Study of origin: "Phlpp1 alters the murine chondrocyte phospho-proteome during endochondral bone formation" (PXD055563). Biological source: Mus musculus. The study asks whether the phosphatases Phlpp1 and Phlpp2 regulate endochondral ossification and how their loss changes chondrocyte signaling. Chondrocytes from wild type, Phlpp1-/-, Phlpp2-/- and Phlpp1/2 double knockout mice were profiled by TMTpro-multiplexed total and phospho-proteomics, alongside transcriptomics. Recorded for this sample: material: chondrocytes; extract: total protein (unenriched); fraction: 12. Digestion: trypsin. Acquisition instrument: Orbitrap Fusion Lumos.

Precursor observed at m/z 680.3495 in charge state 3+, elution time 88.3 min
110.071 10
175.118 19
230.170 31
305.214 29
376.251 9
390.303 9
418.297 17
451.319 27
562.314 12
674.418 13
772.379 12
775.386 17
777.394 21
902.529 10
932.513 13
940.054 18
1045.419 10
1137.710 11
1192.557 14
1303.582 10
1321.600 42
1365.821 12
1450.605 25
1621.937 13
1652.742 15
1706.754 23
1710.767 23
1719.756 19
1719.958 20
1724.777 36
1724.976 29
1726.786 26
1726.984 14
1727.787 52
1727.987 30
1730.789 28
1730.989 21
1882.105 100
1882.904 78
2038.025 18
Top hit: no confident match
Neutral mass: 2038.027 Da